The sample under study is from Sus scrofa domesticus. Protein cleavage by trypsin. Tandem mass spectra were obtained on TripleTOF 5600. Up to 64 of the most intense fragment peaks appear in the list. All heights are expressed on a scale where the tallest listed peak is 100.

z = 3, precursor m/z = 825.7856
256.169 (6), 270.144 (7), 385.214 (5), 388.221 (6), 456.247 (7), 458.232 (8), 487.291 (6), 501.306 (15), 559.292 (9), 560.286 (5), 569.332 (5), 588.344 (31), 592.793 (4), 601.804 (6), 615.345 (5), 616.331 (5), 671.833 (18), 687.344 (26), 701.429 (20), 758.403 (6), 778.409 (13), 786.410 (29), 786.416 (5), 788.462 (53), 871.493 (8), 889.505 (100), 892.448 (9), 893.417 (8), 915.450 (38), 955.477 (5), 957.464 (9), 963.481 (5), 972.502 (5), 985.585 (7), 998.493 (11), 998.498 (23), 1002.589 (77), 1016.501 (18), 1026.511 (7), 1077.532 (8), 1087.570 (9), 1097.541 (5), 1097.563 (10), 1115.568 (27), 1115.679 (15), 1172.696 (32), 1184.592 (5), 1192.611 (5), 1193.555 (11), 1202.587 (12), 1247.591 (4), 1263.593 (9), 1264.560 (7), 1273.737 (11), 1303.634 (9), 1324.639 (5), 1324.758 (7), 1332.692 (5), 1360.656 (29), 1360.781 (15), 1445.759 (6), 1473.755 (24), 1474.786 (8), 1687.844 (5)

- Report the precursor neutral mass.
  The calculation (m/z − 1.00728) × 3 returns 2474.335 Da.

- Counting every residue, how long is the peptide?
  Residue count: 23.

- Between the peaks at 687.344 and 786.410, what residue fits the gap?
  The gap equals 99.066 and corresponds to valine (V), which has a residue mass of 99.068.

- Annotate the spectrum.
  889.51 y8
1002.59 y9
788.46 y7
915.45 b8
1172.70 y11
588.34 y5
786.41 b7
1360.66 b13
1115.57 b10
687.34 b6
1473.76 b14
701.43 y6
671.83 b13-H2O²⁺
1016.50 b9
1115.68 y10
1360.78 y13
501.31 y4
1202.59 b11
1273.74 y12
998.49 b9-H2O
1097.56 b10-H2O
1087.57 a10
559.29 b5
1303.63 b12
871.49 y8-H2O
458.23 b8²⁺
1445.76 a14
601.80 b11²⁺
1184.59 b11-H2O
592.79 b11-H2O²⁺

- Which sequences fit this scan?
  RVSSEQVETVSTGILTSLSNVLR (confidence 0.99)

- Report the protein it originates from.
  Polycystin family receptor for egg jelly (A0A8D0Z542), residues 793 to 815 (other genes whose proteins hold it: 8).

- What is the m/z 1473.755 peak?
  That peak, m/z 1473.755, is b14: the first 14 residues (RVSSEQVETVSTGI), charge 1+.

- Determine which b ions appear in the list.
  b5, b6, b7, b8, b9, b10, b11, b12, b13 and b14.

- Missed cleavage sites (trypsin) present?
  1 missed: after R1.